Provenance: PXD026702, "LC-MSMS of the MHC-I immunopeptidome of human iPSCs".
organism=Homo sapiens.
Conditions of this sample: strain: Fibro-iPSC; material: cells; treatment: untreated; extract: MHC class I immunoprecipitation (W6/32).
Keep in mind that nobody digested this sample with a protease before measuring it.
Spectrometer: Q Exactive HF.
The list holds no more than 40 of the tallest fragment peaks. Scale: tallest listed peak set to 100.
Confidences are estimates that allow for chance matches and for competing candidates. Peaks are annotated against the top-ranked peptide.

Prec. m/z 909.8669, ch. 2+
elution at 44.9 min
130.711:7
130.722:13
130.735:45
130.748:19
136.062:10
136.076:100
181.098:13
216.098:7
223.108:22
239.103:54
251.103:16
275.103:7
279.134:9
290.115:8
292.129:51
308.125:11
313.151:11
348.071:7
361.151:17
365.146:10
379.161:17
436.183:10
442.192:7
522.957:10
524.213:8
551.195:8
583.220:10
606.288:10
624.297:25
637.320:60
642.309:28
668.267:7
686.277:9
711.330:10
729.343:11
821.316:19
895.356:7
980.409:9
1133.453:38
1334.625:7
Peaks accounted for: 239.103 -> y2, 821.316 -> y8, 1133.453 -> y11, 292.129 -> b2, 379.161 -> b3, 686.277 -> b6, 308.125 -> y3-18, 365.146 -> y4-18, 436.183 -> y5-18, 583.220 -> y6-18, 275.103 -> b2-17, 361.151 -> b3-18, 524.213 -> b4-18, 668.267 -> b6-18, 980.409 -> b9-18, 216.098 -> internal QS, 223.108 -> internal SY-28, 251.103 -> internal SY, 313.151 -> internal PSQ, 136.076 -> imm(Y)
Peptide: YQSYGSPSQYGM[Oxidation]AGSYG, 90%
Formula: C79H107N19O29S
Intensity explained: 58%
Bonds covered: 5 of 16
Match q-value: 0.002
From protein: Leukocyte receptor cluster member 8 (LENG8, Q96PV6)
Residues: 108-124
Organism: Homo sapiens
Order not shown by the fragments: Y1-Q2, Y4-S6, P7-Q9, Y10-S15, Y16-G17